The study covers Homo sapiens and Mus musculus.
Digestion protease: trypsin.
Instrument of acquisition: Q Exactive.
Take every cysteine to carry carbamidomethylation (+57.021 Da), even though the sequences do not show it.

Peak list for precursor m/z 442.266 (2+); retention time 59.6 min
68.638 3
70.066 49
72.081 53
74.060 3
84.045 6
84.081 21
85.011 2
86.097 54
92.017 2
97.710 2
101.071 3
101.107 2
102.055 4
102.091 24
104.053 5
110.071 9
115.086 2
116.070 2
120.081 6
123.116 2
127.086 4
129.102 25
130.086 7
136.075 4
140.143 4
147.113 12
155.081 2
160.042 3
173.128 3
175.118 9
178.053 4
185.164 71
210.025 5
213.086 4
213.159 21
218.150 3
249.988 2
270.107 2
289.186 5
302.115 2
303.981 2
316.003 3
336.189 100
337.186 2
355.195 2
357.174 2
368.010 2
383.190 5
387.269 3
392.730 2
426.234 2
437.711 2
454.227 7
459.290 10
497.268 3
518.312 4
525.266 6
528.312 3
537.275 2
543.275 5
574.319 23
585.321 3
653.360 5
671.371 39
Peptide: VLPN[Deamidated]GLAAK (0.99)
Molecular formula: C40H70N10O12
Bond coverage: 7 of 8
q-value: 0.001
Source protein: Serine/threonine-protein kinase PAK 6 (PAK6, Q9NQU5)
Residues: 168-176
Neutral mass: 882.517 Da
Order not fixed by the main ion series: G5-L6
Peak labels:
68.638 3 ?
70.066 49 imm P
72.081 53 imm V
74.060 3 ?
84.045 6 ?
84.081 21 imm K-17
85.011 2 ?
86.097 54 imm L/I
92.017 2 ?
97.710 2 ?
101.071 3 ?
101.107 2 imm K
102.055 4 ?
102.091 24 ?
104.053 5 ?
110.071 9 ?
115.086 2 ?
116.070 2 ?
120.081 6 ?
123.116 2 ?
127.086 4 ?
129.102 25 y1-18
130.086 7 y1-17
136.075 4 ?
140.143 4 ?
147.113 12 y1
155.081 2 ?
160.042 3 ?
173.128 3 ?
175.118 9 ?
178.053 4 ?
185.164 71 a2
210.025 5 ?
213.086 4 int(PN[Deamidated])
213.159 21 b2
218.150 3 y2
249.988 2 ?
270.107 2 int(PN[Deamidated]G)
289.186 5 y3
302.115 2 ?
303.981 2 ?
316.003 3 ?
336.189 100 y7^2+
337.186 2 ?
355.195 2 ?
357.174 2 int(N[Deamidated]GLA)
368.010 2 ?
383.190 5 int(LPN[Deamidated]G)
387.269 3 ?
392.730 2 y8^2+
426.234 2 ?
437.711 2 ?
454.227 7 int(PN[Deamidated]GLA)
459.290 10 y5
497.268 3 ?
518.312 4 ?
525.266 6 int(PN[Deamidated]GLAA)
528.312 3 ?
537.275 2 ?
543.275 5 ?
574.319 23 y6
585.321 3 ?
653.360 5 ?
671.371 39 y7